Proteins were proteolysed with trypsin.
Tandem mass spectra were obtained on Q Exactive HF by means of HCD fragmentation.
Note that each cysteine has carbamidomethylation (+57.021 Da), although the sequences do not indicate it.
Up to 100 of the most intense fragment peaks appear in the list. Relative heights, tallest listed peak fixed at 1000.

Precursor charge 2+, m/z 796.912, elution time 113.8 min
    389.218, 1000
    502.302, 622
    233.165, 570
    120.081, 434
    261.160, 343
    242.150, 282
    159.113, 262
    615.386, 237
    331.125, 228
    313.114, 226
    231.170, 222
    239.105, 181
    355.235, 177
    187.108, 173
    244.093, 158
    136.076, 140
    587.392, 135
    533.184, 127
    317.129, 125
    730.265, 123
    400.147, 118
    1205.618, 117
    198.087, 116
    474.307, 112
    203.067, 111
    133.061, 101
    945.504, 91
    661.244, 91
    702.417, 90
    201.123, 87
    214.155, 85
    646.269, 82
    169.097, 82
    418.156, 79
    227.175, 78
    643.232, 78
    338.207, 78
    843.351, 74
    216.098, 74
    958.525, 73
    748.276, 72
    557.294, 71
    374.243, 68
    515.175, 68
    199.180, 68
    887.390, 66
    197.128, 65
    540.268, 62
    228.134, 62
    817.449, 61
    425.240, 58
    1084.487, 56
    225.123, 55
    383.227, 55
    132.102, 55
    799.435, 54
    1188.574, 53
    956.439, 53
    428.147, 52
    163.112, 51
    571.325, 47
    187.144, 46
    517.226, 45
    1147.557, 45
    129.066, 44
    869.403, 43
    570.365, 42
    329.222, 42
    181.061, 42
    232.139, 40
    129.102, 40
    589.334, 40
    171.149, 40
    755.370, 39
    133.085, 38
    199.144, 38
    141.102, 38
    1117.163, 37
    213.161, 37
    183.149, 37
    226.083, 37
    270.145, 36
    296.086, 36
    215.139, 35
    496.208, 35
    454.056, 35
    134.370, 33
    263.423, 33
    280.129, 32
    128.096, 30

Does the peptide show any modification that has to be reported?
Nope.

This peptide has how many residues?
Length: 14 residues.

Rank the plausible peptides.
1. FIQLLSDQSDQSVL (99%)

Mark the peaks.
mz,ion
132.102,y1
231.170,y2
261.160,b2
389.218,b3
502.302,b4
615.386,b5
702.417,b6
817.449,b7
945.504,b8
1147.557,b10
213.161,y2-H2O
799.435,b7-H2O
233.165,a2
474.307,a4
587.392,a5
313.114,int(SDQ-H2O)
331.125,int(SDQ)
355.235,int(IQL)
418.156,int(SDQS)
120.081,immonium F

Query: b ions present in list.
b2, b3, b4, b5, b6, b7, b8 and b10.